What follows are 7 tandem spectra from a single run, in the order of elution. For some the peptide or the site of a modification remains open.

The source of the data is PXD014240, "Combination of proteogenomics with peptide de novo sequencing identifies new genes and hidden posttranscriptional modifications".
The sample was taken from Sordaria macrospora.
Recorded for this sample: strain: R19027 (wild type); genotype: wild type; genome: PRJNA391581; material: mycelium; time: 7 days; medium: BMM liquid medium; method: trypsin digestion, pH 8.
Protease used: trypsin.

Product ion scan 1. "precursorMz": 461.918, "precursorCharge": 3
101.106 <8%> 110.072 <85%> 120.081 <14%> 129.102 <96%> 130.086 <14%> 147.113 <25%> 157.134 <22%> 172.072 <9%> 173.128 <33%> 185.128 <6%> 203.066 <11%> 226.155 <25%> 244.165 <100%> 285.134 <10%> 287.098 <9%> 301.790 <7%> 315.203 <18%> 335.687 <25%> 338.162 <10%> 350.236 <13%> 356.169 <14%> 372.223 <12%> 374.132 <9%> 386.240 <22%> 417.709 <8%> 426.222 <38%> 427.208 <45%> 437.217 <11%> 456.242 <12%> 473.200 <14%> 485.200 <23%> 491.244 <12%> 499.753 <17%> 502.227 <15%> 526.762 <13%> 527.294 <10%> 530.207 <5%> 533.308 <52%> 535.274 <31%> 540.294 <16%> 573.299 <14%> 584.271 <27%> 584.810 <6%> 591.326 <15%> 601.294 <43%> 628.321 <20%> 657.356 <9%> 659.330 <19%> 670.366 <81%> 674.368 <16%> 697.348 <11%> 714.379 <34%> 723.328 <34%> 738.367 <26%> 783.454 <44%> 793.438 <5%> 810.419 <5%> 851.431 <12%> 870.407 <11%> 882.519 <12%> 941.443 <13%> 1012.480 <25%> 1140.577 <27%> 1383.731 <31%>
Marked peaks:
y1+	147.113
y2+	244.165
y3+	315.203
y4+	386.240
y5+	533.308
y6+	670.366
y6++	335.687
y7+	783.454
y8+	882.519
y10++	527.294
y11++	584.810
y12++	628.321
b5+	502.227
b6+	601.294
b7+	714.379
b8+	851.431
b8++	426.222
b9++	499.753
b10++	535.274
b11+	1140.577
y1-H2O+	129.102
y1-NH3+	130.086
y2-H2O+	226.155
b5-NH3+	485.200
b6-NH3+	584.271
b7-NH3+	697.348
b8-NH3++	417.709
b9-NH3++	491.244
b10-NH3++	526.762
a1+	101.106
a6+	573.299
precursor-NH3+++	456.242
precursor+	1383.731
internal GN	172.072
internal SD	203.066
internal HF	285.134
internal DGN	287.098
internal HFA	356.169
internal SDGN	374.132
internal HFAA	427.208
Imm-H	110.072
Imm-F	120.081
Rank 1: KSDGNVIHFAAPK (prob. 99%)
Mods: none

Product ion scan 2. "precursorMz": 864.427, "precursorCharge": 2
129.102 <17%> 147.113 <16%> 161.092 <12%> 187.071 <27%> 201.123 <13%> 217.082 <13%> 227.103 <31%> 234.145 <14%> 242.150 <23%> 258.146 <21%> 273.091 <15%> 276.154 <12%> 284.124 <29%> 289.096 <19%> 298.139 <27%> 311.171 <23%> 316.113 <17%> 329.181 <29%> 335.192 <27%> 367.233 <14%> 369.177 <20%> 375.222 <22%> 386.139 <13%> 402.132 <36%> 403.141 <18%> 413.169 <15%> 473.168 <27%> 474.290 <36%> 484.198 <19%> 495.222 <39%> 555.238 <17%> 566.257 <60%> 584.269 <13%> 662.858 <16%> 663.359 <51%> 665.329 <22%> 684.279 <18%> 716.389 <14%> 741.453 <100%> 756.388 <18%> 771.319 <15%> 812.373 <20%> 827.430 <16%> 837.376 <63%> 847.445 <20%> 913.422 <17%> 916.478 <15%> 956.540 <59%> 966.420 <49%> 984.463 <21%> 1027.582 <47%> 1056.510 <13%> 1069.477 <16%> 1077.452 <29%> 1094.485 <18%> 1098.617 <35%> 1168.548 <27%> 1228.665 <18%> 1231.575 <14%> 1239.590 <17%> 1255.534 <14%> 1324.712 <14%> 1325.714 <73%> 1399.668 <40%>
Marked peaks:
y1+	147.113
y2+	276.154
y3+	375.222
y4+	474.290
y7+	741.453
y9+	956.540
y10+	1027.582
y11+	1098.617
y13+	1324.712
y13++	662.858
b2+	187.071
b3+	316.113
b4+	403.141
b8+	771.319
y1-H2O+	129.102
y2-H2O+	258.146
internal PEA	298.139
internal PAVV	367.233
internal PEAA	369.177
internal PEAASQ	584.269
y13++ M+1	663.359
y13+ M+1	1325.714
Rank 1: ADESPEAASQPAVVVEK via the M+1 peak (prob. 90%)
Mods: none

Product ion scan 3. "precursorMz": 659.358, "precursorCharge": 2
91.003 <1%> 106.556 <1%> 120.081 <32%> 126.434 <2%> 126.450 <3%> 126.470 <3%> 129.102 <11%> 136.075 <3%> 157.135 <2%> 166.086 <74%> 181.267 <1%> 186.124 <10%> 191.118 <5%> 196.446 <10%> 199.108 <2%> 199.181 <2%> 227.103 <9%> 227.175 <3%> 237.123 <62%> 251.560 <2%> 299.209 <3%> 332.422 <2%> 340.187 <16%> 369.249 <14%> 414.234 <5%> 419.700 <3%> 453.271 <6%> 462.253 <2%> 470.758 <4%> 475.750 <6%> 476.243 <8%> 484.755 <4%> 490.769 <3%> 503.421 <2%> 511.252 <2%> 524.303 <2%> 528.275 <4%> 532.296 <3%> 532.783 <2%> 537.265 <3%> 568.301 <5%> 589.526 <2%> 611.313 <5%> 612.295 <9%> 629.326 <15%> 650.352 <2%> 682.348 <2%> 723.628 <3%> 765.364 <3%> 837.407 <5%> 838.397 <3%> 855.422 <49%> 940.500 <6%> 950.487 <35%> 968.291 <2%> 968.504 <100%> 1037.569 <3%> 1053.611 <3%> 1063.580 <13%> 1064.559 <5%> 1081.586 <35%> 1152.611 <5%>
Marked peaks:
y1+	166.086
y2+	237.123
b2+	186.124
b3+	299.209
b4+	414.234
b5+	528.275
b6+	629.326
b8+	855.422
b9+	968.504
b9++	484.755
b10+	1081.586
b5-NH3+	511.252
b6-H2O+	611.313
b6-NH3+	612.295
b8-H2O+	837.407
b8-NH3+	838.397
b8-NH3++	419.700
b9-H2O+	950.487
b9-H2O++	475.750
b9-NH3++	476.243
b10-H2O+	1063.580
b10-NH3+	1064.559
b10-H2O++	532.296
b10-NH3++	532.783
b11-NH3++	568.301
precursor-H2O++	650.352
internal TP	199.108
internal LI-CO	199.181
internal PE	227.103
internal LI	227.175
internal PEL	340.187
internal PELI	453.271
Imm-F	120.081
Rank 1: GKLDNTPELIAF (prob. 99%)
Mods: none

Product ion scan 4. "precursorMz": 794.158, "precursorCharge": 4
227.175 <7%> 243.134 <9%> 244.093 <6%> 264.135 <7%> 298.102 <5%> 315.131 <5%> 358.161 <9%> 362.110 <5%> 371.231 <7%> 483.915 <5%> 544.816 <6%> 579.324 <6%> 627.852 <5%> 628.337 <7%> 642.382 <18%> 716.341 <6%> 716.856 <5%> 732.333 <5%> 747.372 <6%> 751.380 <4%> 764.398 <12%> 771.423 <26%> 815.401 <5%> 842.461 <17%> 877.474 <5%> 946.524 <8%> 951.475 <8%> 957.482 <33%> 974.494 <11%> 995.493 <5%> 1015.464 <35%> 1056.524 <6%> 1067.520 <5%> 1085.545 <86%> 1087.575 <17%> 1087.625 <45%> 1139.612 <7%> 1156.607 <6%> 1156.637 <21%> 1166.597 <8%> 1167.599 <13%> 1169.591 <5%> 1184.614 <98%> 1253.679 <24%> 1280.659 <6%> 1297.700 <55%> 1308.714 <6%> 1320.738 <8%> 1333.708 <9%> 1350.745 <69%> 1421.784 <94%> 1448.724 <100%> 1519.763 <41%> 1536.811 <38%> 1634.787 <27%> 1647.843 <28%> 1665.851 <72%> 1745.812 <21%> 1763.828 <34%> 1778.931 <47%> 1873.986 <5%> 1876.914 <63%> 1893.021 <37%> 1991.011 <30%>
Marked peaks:
y7+	764.398
y10+	1087.625
y13+	1448.724
y14+	1519.763
y15+	1634.787
y16+	1763.828
y17+	1876.914
b3+	371.231
b6+	642.382
b7+	771.423
b8+	842.461
b9+	957.482
b10+	1085.545
b11+	1184.614
b12+	1297.700
y7-NH3+	747.372
y11-H3PO4+	1156.637
y13-H3PO4+	1350.745
y14-H3PO4+	1421.784
y14-H2O++	751.380
y15-H3PO4+	1536.811
y16-H3PO4+	1665.851
y16-H2O+	1745.812
y17-H3PO4+	1778.931
internal LI	227.175
internal LE	243.134
internal DQ	244.093
internal ADQ	315.131
internal IED	358.161
internal PPS(+79.97)	362.110
Rank 1: KLETGLEADQVLIEDAPPS(+79.97)PIIGSTTSRR (prob. 95%)
Mods: phosphorylation on S19

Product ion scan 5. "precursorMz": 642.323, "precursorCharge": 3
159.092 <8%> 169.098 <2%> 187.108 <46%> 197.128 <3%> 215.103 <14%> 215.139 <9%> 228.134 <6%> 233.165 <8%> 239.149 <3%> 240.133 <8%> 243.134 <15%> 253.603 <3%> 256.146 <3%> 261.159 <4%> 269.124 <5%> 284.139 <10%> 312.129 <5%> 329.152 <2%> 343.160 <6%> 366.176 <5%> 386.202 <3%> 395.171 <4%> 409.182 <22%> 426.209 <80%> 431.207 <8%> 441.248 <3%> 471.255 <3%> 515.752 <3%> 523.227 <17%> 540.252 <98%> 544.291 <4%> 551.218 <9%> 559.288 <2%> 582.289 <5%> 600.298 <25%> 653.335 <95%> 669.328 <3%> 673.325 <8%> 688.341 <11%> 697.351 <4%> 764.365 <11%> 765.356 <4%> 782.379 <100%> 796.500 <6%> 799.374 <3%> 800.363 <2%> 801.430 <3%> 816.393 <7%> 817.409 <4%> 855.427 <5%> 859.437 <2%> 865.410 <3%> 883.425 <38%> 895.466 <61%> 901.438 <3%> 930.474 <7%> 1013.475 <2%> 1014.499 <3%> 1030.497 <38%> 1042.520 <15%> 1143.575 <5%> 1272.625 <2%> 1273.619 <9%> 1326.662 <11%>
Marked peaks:
y3+	329.152
y4+	426.209
y5+	540.252
y6+	653.335
y7+	782.379
y8+	895.466
y9+	1042.520
b2+	215.103
b3+	343.160
b4+	471.255
b5+	600.298
b6+	697.351
b7+	883.425
b8+	1030.497
b8++	515.752
b9+	1143.575
b10+	1272.625
y3-NH3+	312.129
y4-NH3+	409.182
y5-NH3+	523.227
y7-H2O+	764.365
y7-NH3+	765.356
b5-H2O+	582.289
b7-H2O+	865.410
b8-NH3+	1013.475
a2+	187.108
internal LE-CO	215.139
internal VQ	228.134
internal FL-CO	233.165
internal LE	243.134
internal PW-CO	256.146
internal FL	261.159
internal PW	284.139
internal QKE	386.202
internal PWF	431.207
internal PWFL	544.291
Imm-W	159.092
Rank 1: DVQKEPWFLEINPN(-17.03)GR (prob. 70%)

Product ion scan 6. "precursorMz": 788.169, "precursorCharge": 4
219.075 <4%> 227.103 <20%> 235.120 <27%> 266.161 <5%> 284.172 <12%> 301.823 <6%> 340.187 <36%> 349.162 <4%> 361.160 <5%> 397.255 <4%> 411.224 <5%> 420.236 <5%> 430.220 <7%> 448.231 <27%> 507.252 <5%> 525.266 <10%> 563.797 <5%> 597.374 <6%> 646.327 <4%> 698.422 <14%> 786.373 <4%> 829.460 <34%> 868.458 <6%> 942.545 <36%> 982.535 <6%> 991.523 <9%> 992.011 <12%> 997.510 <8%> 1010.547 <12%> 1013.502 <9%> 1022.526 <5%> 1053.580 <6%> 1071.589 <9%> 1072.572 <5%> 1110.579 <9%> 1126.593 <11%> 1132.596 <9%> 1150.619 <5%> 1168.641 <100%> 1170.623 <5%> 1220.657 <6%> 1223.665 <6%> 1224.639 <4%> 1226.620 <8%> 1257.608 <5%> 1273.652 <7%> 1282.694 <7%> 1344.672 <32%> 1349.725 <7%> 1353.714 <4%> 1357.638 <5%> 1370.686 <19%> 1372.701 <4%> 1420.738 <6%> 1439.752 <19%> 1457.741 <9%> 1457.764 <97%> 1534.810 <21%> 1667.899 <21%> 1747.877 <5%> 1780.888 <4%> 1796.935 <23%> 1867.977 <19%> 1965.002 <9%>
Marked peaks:
y2+	284.172
y3+	397.255
y5+	597.374
y6+	698.422
y7+	829.460
y8+	942.545
y9+	1071.589
y10+	1168.641
y11+	1282.694
y12+	1353.714
b2+	235.120
b4+	349.162
b5+	448.231
b12++	563.797
b14+	1344.672
b15+	1457.764
b17+	1667.899
b18+	1796.935
b19+	1867.977
b20++	991.523
b24++	1226.620
y2-H2O+	266.161
y9-H2O+	1053.580
y10-H2O+	1150.619
b5-H2O+	430.220
b15-H2O+	1439.752
b20-NH3+	1965.002
a5+	420.236
internal PE	227.103
internal PLE	340.187
internal PLEA	411.224
internal PLEAN	525.266
Rank 1: PHGGVPAAADRPAFIPLEANPELMTSLLHK (prob. 99%)
Mods: none

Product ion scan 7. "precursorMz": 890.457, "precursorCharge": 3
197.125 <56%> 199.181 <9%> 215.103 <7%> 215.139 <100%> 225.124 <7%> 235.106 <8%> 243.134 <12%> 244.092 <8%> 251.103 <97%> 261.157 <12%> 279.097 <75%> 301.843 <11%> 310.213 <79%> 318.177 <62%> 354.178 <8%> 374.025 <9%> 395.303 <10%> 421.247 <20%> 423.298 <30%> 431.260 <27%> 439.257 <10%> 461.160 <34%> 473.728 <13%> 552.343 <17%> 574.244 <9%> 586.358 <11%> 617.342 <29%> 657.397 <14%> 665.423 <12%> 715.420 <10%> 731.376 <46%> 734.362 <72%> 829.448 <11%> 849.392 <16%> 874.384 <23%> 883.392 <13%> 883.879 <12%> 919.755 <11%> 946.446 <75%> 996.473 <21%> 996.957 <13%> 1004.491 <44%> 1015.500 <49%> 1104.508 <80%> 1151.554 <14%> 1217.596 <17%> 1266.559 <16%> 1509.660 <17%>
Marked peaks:
y6+	734.362
y7+	849.392
y8+	946.446
y8++	473.728
y10+	1104.508
y11+	1217.596
b2+	279.097
a2+	251.103
Rank 1: DYVDQLNQILHILGTPN(+0.98)EETLSR (prob. 85%)
Mods: deamidation on N17